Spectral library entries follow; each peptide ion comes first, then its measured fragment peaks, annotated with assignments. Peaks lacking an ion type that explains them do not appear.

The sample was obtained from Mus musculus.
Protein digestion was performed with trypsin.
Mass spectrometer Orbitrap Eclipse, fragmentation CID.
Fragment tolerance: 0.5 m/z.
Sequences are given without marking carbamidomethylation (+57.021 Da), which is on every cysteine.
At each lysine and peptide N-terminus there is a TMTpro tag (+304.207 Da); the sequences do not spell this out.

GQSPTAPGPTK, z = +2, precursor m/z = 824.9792
- 362.18  7 [b1]
- 451.32  11 [y1]
- 452.37  4 [y1 isotope]
- 462.34  4 [a2]
- 490.32  13 [b2]
- 549.30  3 [a3]
- 559.46  2 [b3-H2O]
- 577.43  28 [b3]
- 578.33  13 [b3 isotope]
- 649.41  12 [y3]
- 650.49  6 [y3 isotope]
- 757.39  6 [b5-H2O]
- 758.39  7 [b5-NH3]
- 775.50  25 [b5]
- 803.55  100 [y5]
- 829.41  3 [b6-NH3]
- 846.52  47 [b6]
- 874.63  7 [y6]
- 958.66  3 [y7-NH3]
- 983.52  2 [b8-NH3]
- 1000.53  5 [b8]
- 1001.41  3 [b8 isotope]
- 1072.69  16 [y8]
Certainty: high, 99%